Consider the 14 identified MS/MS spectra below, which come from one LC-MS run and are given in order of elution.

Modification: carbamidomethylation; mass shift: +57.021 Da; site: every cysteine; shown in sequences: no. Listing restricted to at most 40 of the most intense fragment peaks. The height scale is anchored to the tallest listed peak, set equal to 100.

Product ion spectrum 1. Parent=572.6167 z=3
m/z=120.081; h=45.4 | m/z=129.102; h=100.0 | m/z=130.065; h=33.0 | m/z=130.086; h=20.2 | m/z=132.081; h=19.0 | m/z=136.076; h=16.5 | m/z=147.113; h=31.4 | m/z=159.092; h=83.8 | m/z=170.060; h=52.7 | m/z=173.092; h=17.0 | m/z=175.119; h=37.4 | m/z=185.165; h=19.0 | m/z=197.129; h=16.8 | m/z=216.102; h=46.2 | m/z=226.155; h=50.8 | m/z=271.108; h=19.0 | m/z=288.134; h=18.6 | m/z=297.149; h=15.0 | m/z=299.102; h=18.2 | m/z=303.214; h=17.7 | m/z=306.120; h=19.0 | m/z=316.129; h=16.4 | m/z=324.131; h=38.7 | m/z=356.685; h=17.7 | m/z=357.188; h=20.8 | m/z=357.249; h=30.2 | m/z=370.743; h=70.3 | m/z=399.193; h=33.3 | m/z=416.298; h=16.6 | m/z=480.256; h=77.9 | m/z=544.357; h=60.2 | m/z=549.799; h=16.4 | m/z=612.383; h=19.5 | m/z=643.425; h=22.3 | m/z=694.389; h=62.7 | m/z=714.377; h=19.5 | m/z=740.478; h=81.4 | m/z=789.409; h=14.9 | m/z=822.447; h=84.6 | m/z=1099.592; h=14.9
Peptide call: WENSTGGEDPVQIRK, probability 99%
Molecular formula: C73H114N22O26 | Matched intensity: 39% | Protein match: Succinate dehydrogenase flavoprotein subunit (sdhA, B6EHV2) | Location: 448-462 | Observed mass: 1714.828 Da
Annotated peaks:
129.102 y1-H2O
130.086 y1-NH3
147.113 y1
159.092 immonium W
288.134 a2
303.214 y2
316.129 b2
370.743 y6²⁺
416.298 y3
544.357 y4
549.799 y10²⁺
643.425 y5
740.478 y6

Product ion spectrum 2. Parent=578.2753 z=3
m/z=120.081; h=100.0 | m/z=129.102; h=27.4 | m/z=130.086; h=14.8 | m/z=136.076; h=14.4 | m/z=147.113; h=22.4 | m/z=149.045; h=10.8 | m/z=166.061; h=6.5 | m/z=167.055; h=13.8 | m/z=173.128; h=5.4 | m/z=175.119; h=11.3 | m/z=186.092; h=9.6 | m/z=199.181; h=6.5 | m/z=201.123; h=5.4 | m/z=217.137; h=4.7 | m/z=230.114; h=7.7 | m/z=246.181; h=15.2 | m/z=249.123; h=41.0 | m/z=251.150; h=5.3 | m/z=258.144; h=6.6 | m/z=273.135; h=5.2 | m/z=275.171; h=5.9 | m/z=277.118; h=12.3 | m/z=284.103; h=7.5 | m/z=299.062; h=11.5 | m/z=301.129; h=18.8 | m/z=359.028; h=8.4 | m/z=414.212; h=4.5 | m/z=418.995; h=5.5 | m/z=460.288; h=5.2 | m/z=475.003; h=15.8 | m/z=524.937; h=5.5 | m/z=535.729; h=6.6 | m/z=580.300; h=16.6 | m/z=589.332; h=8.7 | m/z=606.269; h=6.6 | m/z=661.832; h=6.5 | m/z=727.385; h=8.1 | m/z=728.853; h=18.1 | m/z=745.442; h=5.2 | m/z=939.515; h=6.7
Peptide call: FEGCYHGHADSLLVK, probability 90%
Molecular formula: C77H113N21O23S | Matched intensity: 59% | Protein match: Glutamate-1-semialdehyde 2,1-aminomutase (hemL, B6EL04) | Location: 138-152 | Observed mass: 1731.804 Da
Annotated peaks:
120.081 immonium F
129.102 y1-H2O
130.086 y1-NH3
136.076 immonium Y
147.113 y1
173.128 int(SL-CO)
201.123 int(SL)
246.181 y2
249.123 a2
273.135 int(YH-CO)
277.118 b2
301.129 int(YH)
728.853 y13²⁺
745.442 y7

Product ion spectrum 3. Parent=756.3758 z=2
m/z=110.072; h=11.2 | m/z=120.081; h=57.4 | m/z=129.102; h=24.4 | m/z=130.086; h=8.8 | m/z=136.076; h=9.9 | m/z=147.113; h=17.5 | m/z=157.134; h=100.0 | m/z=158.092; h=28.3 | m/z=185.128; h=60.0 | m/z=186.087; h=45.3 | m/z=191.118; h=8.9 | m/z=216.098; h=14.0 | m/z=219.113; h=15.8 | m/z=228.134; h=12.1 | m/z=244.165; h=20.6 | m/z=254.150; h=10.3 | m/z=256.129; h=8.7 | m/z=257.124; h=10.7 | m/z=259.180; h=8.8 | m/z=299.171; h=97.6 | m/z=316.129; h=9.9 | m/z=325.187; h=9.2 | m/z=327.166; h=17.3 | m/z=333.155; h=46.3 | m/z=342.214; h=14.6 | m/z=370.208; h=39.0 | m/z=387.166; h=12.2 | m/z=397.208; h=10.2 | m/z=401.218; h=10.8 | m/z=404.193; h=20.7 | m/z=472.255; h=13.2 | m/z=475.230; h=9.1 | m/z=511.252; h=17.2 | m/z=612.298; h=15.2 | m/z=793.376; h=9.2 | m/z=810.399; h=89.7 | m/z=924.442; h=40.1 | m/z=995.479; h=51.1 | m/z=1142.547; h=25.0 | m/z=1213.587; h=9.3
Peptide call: AINAFANPTTNSYK, probability 99%
Molecular formula: C67H102N18O22 | Matched intensity: 85% | Protein match: Glutamine synthetase (glnA, B6EGQ9) | Location: 308-321 | Observed mass: 1510.737 Da
Annotated peaks:
120.081 immonium F
129.102 y1-H2O
130.086 y1-NH3
136.076 immonium Y
147.113 y1
157.134 a2
158.092 int(NA-CO)
185.128 b2
186.087 int(NA)
191.118 int(AF-CO)
216.098 int(TN)
219.113 int(AF)
228.134 int(IN)
299.171 b3
333.155 int(NAF)
342.214 a4
370.208 b4
397.208 y3
404.193 int(NAFA)
511.252 y4
612.298 y5
793.376 y7-NH3
810.399 y7
924.442 y8
995.479 y9
1142.547 y10
1213.587 y11

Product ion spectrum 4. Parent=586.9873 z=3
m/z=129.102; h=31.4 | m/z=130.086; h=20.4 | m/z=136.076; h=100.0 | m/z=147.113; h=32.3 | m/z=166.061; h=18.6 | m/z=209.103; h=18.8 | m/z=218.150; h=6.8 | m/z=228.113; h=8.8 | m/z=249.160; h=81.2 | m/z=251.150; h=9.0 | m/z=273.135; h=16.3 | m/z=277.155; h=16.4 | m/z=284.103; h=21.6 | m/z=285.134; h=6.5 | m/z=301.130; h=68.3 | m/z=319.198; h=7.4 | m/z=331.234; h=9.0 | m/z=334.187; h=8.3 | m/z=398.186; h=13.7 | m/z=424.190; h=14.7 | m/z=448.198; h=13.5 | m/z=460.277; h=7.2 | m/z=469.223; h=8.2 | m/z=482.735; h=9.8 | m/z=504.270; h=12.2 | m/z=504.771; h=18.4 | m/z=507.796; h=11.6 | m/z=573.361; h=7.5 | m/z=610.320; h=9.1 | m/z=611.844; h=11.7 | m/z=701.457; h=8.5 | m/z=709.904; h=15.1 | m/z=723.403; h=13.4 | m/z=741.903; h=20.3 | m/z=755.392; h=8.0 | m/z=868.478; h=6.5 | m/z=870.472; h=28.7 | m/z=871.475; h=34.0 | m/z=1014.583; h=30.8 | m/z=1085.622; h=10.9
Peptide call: YIM[+15.9949]LHAPTDKLEAIK, probability 99%
Molecular formula: C80H131N19O23S | Matched intensity: 60% | Protein match: ATP phosphoribosyltransferase (hisG, B6EJ87) | Location: 227-241 | Observed mass: 1757.940 Da
Annotated peaks:
129.102 y1-H2O
130.086 y1-NH3
136.076 immonium Y
147.113 y1
209.103 int(HA)
249.160 a2
251.150 int(LH)
277.155 b2
331.234 y3
398.186 int(M[+15.9949]LH)
424.190 b3
460.277 y4
469.223 int(M[+15.9949]LHA)
507.796 y9²⁺
573.361 y5
611.844 y11²⁺
701.457 y6
709.904 y13-CH4SO²⁺
741.903 y13²⁺
1014.583 y9
1085.622 y10

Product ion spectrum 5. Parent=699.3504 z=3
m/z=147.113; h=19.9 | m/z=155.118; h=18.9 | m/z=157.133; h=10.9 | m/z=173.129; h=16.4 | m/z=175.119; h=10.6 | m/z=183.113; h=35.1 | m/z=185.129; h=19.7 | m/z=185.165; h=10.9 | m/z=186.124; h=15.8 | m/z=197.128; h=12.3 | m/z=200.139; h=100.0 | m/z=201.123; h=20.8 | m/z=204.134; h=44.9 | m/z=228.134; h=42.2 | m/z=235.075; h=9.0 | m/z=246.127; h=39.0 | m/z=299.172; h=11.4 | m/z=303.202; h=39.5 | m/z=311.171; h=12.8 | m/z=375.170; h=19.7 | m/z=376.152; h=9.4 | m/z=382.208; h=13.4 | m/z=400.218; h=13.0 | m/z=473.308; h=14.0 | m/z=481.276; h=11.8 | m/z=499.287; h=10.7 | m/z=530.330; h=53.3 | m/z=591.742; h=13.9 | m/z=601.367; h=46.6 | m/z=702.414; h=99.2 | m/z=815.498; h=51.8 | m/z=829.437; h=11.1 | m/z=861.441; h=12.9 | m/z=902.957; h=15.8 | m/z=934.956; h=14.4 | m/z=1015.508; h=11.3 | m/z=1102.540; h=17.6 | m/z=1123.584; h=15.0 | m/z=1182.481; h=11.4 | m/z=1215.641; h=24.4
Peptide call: NLM[+15.9949]SSM[+15.9949]GKGDEVLTAGGLVGK, probability 99%
Molecular formula: C86H150N24O32S2 | Matched intensity: 67% | Protein match: Sec translocon accessory complex subunit YajC (VSAL_I2434, B6EK64) | Location: 50-70 | Observed mass: 2095.029 Da
Annotated peaks:
147.113 y1
186.124 y2-H2O
200.139 a2
204.134 y2
228.134 b2
235.075 int(M[+15.9949]S)
299.172 int(AGGL)
303.202 y3
311.171 b3-CH4SO
375.170 b3
473.308 y5
530.330 y6
591.742 b11²⁺
601.367 y7
702.414 y8
815.498 y9
829.437 y18-CH4SO²⁺
861.441 y18²⁺
902.957 y19-CH4SO²⁺
934.956 y19²⁺
1182.481 b11

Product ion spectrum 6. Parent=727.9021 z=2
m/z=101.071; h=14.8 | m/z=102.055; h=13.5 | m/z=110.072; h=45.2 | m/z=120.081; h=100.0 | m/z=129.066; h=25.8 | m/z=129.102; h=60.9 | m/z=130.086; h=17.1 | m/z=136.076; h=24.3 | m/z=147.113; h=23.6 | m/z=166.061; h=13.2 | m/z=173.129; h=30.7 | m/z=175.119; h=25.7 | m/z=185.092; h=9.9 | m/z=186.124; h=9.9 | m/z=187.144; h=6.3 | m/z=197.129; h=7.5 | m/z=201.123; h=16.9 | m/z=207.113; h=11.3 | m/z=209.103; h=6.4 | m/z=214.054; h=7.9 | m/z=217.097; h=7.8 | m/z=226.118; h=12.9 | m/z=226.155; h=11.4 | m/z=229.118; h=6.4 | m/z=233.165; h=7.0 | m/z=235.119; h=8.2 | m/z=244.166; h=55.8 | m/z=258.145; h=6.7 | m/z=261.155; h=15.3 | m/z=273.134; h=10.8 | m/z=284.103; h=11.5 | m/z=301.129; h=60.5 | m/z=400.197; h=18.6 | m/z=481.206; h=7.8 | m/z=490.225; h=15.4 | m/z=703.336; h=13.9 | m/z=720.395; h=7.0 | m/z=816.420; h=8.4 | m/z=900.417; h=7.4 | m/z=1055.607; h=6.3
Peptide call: YHVSDQGIVVIPK, probability 90%
Molecular formula: C67H107N17O19 | Matched intensity: 46% | Protein match: Glucose-1-phosphate adenylyltransferase (glgC, B6EQL6) | Location: 400-412 | Observed mass: 1453.790 Da
Annotated peaks:
101.071 immonium Q
110.072 immonium H
129.102 y1-H2O
130.086 y1-NH3
136.076 immonium Y
147.113 y1
226.155 y2-H2O
244.166 y2
273.134 a2
301.129 b2
400.197 b3
900.417 b8
1055.607 y10

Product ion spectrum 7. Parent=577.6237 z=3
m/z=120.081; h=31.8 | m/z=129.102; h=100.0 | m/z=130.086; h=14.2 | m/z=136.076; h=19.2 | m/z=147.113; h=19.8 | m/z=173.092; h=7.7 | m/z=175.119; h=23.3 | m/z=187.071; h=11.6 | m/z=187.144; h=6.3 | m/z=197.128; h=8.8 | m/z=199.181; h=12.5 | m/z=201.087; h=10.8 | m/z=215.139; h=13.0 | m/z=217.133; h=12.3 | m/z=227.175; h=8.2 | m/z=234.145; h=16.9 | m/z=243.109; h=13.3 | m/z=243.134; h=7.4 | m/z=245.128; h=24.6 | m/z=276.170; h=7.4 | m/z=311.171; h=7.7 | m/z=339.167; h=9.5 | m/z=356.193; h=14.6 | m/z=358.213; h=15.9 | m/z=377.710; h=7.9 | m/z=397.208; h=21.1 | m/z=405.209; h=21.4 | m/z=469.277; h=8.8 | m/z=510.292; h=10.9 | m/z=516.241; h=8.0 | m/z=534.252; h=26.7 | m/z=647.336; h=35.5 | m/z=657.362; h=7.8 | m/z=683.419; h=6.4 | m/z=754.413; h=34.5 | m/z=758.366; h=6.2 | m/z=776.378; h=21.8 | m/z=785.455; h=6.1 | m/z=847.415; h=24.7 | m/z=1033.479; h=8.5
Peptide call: QNILTQGEAELETER, probability 99%
Molecular formula: C71H119N21O29 | Matched intensity: 33% | Protein match: ATP synthase subunit b (atpF, B6EHU1) | Location: 99-113 | Observed mass: 1729.849 Da
Annotated peaks:
175.119 y1
243.109 b2
339.167 b3-NH3
356.193 b3
405.209 y3
469.277 b4
516.241 y4-H2O
534.252 y4
647.336 y5
758.366 y6-H2O
776.378 y6
847.415 y7
1033.479 y9
Further peaks fit a co-eluting peptide: KM[+15.9949]ALELFKPFIYSK/3 at m/z 577.66, with y1 147.113, y2 234.145, y3 397.208, y4 510.292, y5 657.362, y6 754.413

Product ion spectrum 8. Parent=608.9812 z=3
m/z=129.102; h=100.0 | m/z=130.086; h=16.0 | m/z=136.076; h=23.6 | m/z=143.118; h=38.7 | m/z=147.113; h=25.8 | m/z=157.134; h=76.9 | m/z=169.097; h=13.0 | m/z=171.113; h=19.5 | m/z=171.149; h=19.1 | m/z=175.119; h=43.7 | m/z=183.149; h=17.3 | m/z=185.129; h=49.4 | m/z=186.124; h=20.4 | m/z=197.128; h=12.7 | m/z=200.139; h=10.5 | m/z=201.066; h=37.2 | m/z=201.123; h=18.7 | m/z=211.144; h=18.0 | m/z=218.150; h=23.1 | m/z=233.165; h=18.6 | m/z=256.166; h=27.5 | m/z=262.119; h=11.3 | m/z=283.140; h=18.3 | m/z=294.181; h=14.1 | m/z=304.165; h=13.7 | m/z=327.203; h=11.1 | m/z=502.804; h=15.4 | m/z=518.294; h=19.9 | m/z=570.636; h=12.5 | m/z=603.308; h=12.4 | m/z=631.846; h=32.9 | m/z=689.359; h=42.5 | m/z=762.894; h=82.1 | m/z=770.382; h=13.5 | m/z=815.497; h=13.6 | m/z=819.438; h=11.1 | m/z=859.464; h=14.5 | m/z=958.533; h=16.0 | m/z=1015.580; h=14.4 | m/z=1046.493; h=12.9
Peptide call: DGKFDEEIFNVSLRR, probability 90%
Molecular formula: C80H125N23O26 | Matched intensity: 26% | Protein match: Periplasmic chaperone PpiD (VSAL_I0823, B6EHK8) | Location: 130-144 | Observed mass: 1823.922 Da
Annotated peaks:
175.119 y1
283.140 b3-H2O
502.804 y8²⁺
570.636 y14³⁺
603.308 precursor-NH3³⁺
631.846 y10²⁺
689.359 y11²⁺
762.894 y12²⁺
Further peaks fit a co-eluting peptide: AIAAVNGPIAEALIGKDAK/3 at m/z 608.02, with y1 147.113, b2 185.129, y2 218.150, b3 256.166, b4 327.203, y5 518.294, y8 815.497, y10 1015.580

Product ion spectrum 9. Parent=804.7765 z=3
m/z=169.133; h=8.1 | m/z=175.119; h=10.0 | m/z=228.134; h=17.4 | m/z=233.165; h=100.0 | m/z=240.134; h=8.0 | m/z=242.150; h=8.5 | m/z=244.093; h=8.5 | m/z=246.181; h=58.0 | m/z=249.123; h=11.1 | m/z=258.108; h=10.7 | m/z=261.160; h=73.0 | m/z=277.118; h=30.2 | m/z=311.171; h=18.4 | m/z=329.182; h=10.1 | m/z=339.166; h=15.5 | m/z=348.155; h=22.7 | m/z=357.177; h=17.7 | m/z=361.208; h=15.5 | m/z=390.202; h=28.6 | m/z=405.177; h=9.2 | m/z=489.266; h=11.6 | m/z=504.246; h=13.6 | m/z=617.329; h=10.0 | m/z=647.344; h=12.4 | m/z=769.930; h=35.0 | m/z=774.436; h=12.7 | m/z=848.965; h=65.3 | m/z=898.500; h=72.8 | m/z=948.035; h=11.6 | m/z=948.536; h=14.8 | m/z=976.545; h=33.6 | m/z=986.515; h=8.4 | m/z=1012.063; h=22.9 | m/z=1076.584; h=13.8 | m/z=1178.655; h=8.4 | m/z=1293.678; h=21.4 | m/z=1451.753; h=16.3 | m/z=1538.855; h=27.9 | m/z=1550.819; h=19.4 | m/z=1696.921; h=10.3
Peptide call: IFEAGVVSAPVTVRPDATIQDVK, probability 99%
Molecular formula: C108H178N28O34 | Matched intensity: 83% | Protein match: Inosine-5'-monophosphate dehydrogenase (guaB, B6EGZ5) | Location: 88-110 | Observed mass: 2411.308 Da
Annotated peaks:
228.134 int(AGV)
233.165 a2
242.150 int(IQ)
244.093 int(QD)
246.181 y2
249.123 int(FE-CO)
258.108 int(EAG)
261.160 b2
277.118 int(FE)
348.155 int(FEA)
357.177 int(IQD)
361.208 y3
390.202 b3
405.177 int(FEAG)
489.266 y4
617.329 b6
769.930 y14²⁺
774.436 y7
848.965 y16²⁺
898.500 y17²⁺
948.035 y18²⁺
948.536 y18²⁺+i
976.545 y19²⁺
986.515 y9
1012.063 y20²⁺
1076.584 y21²⁺
1538.855 y14
1696.921 y16

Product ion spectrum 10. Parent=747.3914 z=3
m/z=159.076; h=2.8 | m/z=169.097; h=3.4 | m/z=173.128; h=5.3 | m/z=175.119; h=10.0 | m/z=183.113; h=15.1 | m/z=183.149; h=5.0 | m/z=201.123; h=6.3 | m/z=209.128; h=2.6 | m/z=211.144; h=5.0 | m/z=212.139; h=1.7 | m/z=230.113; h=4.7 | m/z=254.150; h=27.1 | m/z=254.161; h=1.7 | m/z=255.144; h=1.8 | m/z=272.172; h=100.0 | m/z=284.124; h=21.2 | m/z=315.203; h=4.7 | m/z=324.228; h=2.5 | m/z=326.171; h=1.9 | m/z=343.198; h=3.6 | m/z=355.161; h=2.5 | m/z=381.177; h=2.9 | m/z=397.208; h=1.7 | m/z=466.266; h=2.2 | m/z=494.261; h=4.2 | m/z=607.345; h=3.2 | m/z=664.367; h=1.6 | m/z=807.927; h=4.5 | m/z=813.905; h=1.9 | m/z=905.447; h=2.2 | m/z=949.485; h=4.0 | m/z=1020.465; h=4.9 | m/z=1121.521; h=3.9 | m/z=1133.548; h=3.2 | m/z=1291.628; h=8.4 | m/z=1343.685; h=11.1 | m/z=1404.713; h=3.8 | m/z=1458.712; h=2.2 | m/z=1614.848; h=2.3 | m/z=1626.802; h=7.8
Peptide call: ISAAPADPILGLTDEFKNDPR, probability 99%
Molecular formula: C99H158N26O33 | Matched intensity: 89% | Protein match: Aminotransferase (aspC, B6EMI6) | Location: 8-28 | Observed mass: 2239.152 Da
Annotated peaks:
159.076 int(SA)
169.097 int(AP)
173.128 a2
175.119 y1
183.113 b2-H2O
183.149 int(PI-CO)
201.123 b2
211.144 int(PI)
230.113 int(SAA)
254.150 b3-H2O
254.161 y2-H2O
255.144 y2-NH3
272.172 y2
284.124 int(PAD)
315.203 a4
324.228 int(PIL)
326.171 int(DPI)
343.198 b4
355.161 int(APAD)
381.177 int(PADP)
397.208 int(ADPI)
494.261 int(PADPI)
607.345 int(PADPIL)
807.927 y14²⁺
905.447 y7
949.485 y17²⁺
1020.465 y8
1121.521 y9
1291.628 y11
1404.713 y12
1614.848 y14

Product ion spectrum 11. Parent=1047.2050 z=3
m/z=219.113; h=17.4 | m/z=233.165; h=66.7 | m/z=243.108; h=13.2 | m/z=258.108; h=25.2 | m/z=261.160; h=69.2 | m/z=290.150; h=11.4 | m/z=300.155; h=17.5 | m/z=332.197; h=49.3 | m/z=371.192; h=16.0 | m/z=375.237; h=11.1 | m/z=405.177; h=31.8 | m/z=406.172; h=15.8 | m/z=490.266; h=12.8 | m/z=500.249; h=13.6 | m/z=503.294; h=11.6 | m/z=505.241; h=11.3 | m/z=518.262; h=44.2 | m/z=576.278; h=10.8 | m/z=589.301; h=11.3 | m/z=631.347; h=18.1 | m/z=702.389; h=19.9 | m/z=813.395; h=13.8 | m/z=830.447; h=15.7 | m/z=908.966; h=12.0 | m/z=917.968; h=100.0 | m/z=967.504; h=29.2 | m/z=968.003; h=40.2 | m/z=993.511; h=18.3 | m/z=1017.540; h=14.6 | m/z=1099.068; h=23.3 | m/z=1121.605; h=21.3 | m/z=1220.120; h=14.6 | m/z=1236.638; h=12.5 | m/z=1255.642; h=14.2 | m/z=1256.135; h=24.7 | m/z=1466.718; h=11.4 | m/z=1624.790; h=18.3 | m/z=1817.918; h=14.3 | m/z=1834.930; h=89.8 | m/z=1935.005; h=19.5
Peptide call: IFAADIANQYVVPLGTTEDKYQAQQSIR, probability 99%
Molecular formula: C140H219N37O45 | Matched intensity: 85% | Protein match: Bisucaberin biosynthesis protein C (bibC, B6EP94) | Location: 463-490 | Observed mass: 3138.593 Da
Annotated peaks:
219.113 int(FA)
233.165 a2
243.108 int(NQ)
258.108 int(AAD)
261.160 b2
290.150 int(FAA)
300.155 int(ADI)
332.197 b3
371.192 int(AADI)
375.237 y3
405.177 int(FAAD)
406.172 int(NQY)
490.266 a5
500.249 b5-H2O
503.294 y4
505.241 int(NQYV)
518.262 b5
631.347 b6
702.389 b7
830.447 y7
908.966 y16-H2O²⁺
917.968 y16²⁺
967.504 y17²⁺
968.003 y17²⁺+i
993.511 y8
1121.605 y9
1236.638 y10
1466.718 y12
1624.790 y14
1817.918 y16-NH3
1834.930 y16

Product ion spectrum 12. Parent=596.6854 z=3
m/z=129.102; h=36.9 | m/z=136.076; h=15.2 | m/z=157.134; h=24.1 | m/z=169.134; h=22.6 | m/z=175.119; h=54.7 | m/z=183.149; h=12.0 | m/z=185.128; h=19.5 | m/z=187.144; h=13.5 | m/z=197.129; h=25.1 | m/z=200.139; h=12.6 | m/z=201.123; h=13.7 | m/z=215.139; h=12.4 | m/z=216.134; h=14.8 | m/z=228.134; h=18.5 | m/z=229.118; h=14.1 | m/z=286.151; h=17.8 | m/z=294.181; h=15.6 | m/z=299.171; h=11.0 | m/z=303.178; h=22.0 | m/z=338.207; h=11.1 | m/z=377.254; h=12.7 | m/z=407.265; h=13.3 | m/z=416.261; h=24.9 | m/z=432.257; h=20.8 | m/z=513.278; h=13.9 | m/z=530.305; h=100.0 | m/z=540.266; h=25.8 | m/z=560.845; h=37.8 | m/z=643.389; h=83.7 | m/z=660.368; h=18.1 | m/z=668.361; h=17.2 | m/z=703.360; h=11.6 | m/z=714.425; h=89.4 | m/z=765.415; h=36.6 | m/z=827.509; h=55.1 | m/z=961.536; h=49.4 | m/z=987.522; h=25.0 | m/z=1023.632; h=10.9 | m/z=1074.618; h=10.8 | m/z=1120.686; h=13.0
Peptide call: [-17.0265]-QLLDSKPPVLALNIQR, probability 99%
Molecular formula: C81H138N22O23 | Matched intensity: 81% | Protein match: peptidase Do (VSAL_I2667, B6ELY8) | Location: 430-445 | Observed mass: 1787.034 Da
Annotated peaks:
157.134 int(LA-CO)
175.119 y1
185.128 int(LA)
197.129 a2
200.139 int(LN-CO)
201.123 int(LD-CO)
216.134 int(SK)
228.134 int(LN)
229.118 int(LD)
286.151 y2-NH3
294.181 int(PPV)
299.171 int(ALN)
303.178 y2
338.207 b3
407.265 int(PPVL)
416.261 y3
513.278 y4-NH3
530.305 y4
540.266 b5
560.845 y10²⁺
643.389 y5
668.361 b6
714.425 y6
765.415 b7
827.509 y7
961.536 b9
1023.632 y9
1074.618 b10
1120.686 y10

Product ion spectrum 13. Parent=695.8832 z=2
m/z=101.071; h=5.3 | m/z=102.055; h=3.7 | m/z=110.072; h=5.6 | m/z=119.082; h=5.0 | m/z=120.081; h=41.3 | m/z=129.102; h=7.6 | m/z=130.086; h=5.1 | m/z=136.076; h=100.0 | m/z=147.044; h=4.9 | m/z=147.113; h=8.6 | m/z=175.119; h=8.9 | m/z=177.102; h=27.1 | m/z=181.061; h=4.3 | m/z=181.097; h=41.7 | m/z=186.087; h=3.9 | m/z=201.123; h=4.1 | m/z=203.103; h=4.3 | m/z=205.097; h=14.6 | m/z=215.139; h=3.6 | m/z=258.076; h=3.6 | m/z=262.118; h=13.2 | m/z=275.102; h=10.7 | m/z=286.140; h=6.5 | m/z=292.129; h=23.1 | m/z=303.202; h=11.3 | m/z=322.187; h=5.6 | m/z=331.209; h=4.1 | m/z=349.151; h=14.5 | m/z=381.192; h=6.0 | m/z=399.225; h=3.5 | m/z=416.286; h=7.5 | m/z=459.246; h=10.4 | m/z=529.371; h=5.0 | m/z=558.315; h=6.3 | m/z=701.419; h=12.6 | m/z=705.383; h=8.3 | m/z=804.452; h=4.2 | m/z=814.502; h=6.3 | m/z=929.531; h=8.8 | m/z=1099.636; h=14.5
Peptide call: YQGLDIGDIIGVK, probability 99%
Molecular formula: C63H103N15O20 | Matched intensity: 52% | Protein match: Lysine--tRNA ligase (lysS, B6EMX2) | Location: 103-115 | Observed mass: 1389.752 Da
Annotated peaks:
101.071 immonium Q
129.102 y1-H2O
130.086 y1-NH3
136.076 immonium Y
147.113 y1
186.087 int(QG)
275.102 b2-NH3
286.140 int(GLD)
292.129 b2
303.202 y3
349.151 b3
399.225 int(GLDI)
416.286 y4
529.371 y5
701.419 y7
814.502 y8
929.531 y9
1099.636 y11

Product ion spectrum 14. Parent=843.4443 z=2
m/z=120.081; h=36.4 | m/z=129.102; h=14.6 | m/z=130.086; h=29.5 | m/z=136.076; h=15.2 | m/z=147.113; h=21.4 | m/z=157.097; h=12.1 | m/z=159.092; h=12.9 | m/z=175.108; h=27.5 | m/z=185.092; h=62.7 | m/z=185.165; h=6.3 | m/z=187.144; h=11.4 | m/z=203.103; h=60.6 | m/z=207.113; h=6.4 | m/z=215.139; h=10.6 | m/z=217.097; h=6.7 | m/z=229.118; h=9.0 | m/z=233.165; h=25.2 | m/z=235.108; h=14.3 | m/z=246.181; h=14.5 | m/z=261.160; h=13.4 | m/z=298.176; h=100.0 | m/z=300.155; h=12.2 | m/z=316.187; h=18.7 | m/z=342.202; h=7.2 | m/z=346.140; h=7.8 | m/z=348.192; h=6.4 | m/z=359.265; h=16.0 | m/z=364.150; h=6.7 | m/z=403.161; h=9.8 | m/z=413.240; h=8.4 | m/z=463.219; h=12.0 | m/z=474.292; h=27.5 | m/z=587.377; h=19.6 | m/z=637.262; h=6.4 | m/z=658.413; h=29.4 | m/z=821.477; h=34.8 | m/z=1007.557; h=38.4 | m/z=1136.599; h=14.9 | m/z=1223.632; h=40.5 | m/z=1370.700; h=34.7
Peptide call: TTIFSEWYALDLVK, probability 99%
Molecular formula: C81H120N16O23 | Matched intensity: 97% | Protein match: Succinate dehydrogenase flavoprotein subunit (sdhA, B6EHV2) | Location: 159-172 | Observed mass: 1684.874 Da
Annotated peaks:
120.081 immonium F
129.102 y1-H2O
130.086 y1-NH3
136.076 immonium Y
147.113 y1
159.092 immonium W
175.108 a2
185.092 b2-H2O
187.144 int(TI-CO)
203.103 b2
207.113 int(FS-CO)
215.139 int(TI)
217.097 int(FS-H2O)
229.118 int(LD)
233.165 int(IF-CO)
235.108 int(FS)
246.181 y2
261.160 int(IF)
298.176 b3-H2O
300.155 int(ALD)
316.187 b3
342.202 int(LDL)
346.140 int(FSE-H2O)
348.192 int(IFS)
359.265 y3
364.150 int(FSE)
403.161 int(SEW)
413.240 int(ALDL)
463.219 int(YALD)
474.292 y4
587.377 y5
658.413 y6
821.477 y7
1007.557 y8
1136.599 y9
1223.632 y10
1370.700 y11

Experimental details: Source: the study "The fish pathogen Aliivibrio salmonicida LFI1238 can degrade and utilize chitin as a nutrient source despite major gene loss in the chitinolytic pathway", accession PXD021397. The material is from Aliivibrio salmonicida LFI1238. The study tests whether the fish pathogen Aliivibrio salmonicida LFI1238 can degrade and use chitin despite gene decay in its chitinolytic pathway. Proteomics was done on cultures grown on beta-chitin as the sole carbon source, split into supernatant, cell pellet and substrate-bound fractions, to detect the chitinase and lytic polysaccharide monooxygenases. Sample details: strain: LFI1238; medium: minimal medium with 1% beta-chitin as sole carbon source; time: mid-exponential phase. The digesting enzyme was trypsin. Data were collected with HCD fragmentation on Q Exactive.